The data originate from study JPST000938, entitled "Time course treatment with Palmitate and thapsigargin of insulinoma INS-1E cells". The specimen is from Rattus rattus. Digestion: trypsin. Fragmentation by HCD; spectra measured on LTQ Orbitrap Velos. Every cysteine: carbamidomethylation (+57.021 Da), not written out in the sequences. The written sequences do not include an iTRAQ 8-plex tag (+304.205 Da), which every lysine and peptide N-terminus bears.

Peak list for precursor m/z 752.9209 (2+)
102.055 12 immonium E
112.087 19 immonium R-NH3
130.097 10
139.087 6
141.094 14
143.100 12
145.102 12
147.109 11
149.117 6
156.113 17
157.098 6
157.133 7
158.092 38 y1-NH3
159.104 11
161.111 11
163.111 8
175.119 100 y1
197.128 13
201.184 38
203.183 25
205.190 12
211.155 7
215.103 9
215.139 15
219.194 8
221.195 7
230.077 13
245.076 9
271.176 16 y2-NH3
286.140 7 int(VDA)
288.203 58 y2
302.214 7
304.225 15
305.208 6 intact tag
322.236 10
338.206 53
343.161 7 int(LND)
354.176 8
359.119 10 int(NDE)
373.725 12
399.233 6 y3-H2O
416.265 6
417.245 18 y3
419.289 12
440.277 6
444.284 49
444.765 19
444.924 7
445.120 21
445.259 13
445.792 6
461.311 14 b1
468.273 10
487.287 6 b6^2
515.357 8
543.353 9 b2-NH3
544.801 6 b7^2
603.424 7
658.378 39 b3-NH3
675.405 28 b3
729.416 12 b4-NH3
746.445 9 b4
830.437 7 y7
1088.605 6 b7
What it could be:
1. RVDALNDEIR (high)
Mass error: -2.6 ppm | Explained intensity: 44% | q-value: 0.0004 | Neutral mass: 1503.827 Da | Order taken from the database: V2-D3, L5-N6